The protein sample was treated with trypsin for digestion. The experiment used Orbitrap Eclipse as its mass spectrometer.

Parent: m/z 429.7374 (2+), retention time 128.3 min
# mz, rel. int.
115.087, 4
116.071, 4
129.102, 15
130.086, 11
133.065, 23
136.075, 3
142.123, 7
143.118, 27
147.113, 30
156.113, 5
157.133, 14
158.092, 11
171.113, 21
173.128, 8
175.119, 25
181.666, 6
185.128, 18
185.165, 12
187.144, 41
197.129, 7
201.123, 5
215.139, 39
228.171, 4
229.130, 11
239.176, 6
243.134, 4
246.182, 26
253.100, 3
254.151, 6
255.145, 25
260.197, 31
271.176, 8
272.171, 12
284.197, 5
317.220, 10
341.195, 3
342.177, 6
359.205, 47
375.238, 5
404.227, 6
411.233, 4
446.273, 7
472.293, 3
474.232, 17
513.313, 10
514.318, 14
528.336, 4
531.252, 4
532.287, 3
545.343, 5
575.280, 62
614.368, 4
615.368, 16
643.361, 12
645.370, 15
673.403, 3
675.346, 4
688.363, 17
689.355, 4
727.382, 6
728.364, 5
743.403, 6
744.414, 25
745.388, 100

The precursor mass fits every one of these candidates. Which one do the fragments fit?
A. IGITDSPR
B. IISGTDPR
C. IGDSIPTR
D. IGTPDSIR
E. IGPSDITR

A, sequence IGITDSPR. Count the b and y ions that match: 9 for A, 3 for B, 4 for C, 5 for D and 4 for E.

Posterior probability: 99%
Fragment matches:
143.118	a2
158.092	y1-NH3
171.113	b2
175.119	y1
187.144	IT-CO internal
197.129	IT-H2O internal
215.139	IT internal
255.145	y2-NH3
272.171	y2
284.197	b3
341.195	y3-H2O
342.177	y3-NH3
359.205	y3
474.232	y4
575.280	y5
688.363	y6
727.382	y7-H2O
728.364	y7-NH3
745.388	y7